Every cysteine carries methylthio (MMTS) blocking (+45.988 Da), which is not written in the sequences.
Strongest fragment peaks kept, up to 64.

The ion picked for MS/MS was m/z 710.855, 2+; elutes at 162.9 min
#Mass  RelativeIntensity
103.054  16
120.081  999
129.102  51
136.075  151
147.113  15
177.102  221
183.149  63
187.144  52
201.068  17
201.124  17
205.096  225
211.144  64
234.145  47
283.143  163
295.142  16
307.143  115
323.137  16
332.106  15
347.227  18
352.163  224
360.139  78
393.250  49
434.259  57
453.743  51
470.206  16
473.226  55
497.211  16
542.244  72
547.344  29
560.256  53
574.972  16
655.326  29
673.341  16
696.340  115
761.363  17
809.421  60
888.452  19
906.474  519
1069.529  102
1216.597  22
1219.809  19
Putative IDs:
1) GFFYPLCLSLSK | 0.99
Elemental formula: C68H101N13O16S2; Explained intensity: 84%; Cleavages seen: 10 of 11; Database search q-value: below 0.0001; Protein match: Elongator complex protein 2 (ELP2, P42935); Protein positions: 149-160; Organism: Saccharomyces cerevisiae; Order not fixed by the main ion series: G1-F2
Interpreted peaks:
120.08 → imm F
906.47 → y8
205.10 → b2
352.16 → b3
177.10 → a2
136.08 → imm Y
696.34 → y6
1069.53 → y9
360.14 → internal PLC
211.14 → internal PL
183.15 → internal PL-CO
809.42 → y7
434.26 → y4
473.23 → internal PLCL
560.26 → internal PLCLS
129.10 → y1-H2O
453.74 → y8++
234.15 → y2
547.34 → y5
1216.60 → y10
347.23 → y3
201.12 → internal LS
295.14 → internal FF
497.21 → b4-H2O
673.34 → y11-H2O++
147.11 → y1

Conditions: The sample originates from Saccharomyces cerevisiae. Experimental condition: material: whole cell lysate, affinity pulldown eluate; medium: YPD; time: mid-exponential phase. Digestion of the proteins employed trypsin. The measurements were made on Q Exactive.